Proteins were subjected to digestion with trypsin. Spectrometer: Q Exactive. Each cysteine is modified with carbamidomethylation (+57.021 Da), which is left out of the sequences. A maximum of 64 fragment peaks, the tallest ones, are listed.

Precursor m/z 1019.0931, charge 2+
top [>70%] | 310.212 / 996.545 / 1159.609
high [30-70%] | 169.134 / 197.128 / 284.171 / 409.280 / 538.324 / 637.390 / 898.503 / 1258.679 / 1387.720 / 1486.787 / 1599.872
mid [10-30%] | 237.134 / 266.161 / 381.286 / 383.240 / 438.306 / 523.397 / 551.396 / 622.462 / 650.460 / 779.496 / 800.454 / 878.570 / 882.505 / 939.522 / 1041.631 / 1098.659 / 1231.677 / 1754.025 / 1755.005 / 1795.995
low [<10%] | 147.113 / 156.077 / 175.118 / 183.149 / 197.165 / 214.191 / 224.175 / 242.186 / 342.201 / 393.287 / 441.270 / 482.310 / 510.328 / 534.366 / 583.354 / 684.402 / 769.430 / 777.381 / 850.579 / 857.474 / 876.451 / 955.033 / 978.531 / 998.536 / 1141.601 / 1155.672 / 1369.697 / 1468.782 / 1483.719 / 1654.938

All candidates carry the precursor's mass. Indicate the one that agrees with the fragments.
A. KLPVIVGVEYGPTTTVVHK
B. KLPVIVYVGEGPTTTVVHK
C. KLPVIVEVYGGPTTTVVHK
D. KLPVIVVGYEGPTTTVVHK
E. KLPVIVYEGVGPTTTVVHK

Chosen: C (KLPVIVEVYGGPTTTVVHK).

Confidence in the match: firm
Explained peaks: 147.113 = y1+; 169.134 = internal PV-CO; 197.128 = internal PV; 214.191 = a2+; 224.175 = b2-H2O+; 237.134 = internal VH; 242.186 = b2+; 266.161 = y2-H2O+; 284.171 = y2+; 310.212 = internal LPV; 342.201 = internal IVE; 383.240 = y3+; 409.280 = internal PVIV; 438.306 = b4+; 441.270 = internal VIVE; 482.310 = y4+; 523.397 = a5+; 534.366 = b5-NH3+; 538.324 = internal PVIVE; 551.396 = b5+; 583.354 = y5+; 622.462 = a6+; 637.390 = internal PVIVEV; 650.460 = b6+; 684.402 = y6+; 769.430 = b15-H2O++; 779.496 = b7+; 850.579 = a8+; 878.570 = b8+; 882.505 = y8+; 898.503 = y17++; 939.522 = y9+; 955.033 = y18++; 978.531 = y10-H2O+; 996.545 = y10+; 1041.631 = b9+; 1098.659 = b10+; 1141.601 = y11-H2O+; 1155.672 = b11+; 1159.609 = y11+; 1258.679 = y12+; 1369.697 = y13-H2O+; 1387.720 = y13+; 1468.782 = y14-H2O+; 1486.787 = y14+; 1599.872 = y15+; 1654.938 = b16+; 1754.025 = b17+; 1795.995 = y17+